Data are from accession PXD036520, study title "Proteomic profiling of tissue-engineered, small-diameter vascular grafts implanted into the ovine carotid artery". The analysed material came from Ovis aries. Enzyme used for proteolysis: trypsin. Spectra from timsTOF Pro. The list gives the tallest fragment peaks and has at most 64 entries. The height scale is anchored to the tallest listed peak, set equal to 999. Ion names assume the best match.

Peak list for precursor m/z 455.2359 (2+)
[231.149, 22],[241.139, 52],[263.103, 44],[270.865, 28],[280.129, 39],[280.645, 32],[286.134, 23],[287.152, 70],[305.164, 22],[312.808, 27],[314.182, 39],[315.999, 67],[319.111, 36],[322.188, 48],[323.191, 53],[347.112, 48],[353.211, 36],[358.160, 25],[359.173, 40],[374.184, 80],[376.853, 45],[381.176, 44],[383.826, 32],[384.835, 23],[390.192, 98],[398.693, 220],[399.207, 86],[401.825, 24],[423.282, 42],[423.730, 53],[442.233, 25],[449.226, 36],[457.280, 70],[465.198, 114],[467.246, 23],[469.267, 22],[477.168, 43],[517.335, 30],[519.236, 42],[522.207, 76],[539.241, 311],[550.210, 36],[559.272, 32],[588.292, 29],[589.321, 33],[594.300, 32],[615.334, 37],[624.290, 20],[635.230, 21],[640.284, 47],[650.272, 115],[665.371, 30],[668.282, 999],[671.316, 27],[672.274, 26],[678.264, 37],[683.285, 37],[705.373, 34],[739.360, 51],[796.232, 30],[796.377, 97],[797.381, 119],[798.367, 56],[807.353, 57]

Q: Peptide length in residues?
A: It contains 7 residues.

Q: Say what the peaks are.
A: 322.19 (y2 +FR), 539.24 (y4 +GC[Carbamidomethyl]), 668.28 (y5 +E), 796.38 (y6 +K), 398.69 (y6^2), 305.16 (y2-17), 650.27 (y5-18), 286.13 (b5-17^2), 359.17 (b6-18^2)

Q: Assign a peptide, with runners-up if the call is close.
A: LKEGC[Carbamidomethyl]FR (prob. 98%)

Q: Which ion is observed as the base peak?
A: That's y5 at m/z 668.282, in other words the last 5 residues (EGCFR), charge 1+.

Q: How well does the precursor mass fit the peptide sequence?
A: That is an error of +3.8 ppm, since the calculated m/z is 455.2342.

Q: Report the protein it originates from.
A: Dipeptidyl peptidase 1 (JEQ12_010892, A0A835ZMM7), residues 333 to 339 (other genes whose proteins hold it: 1).

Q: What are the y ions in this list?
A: y2, y4, y5 and y6.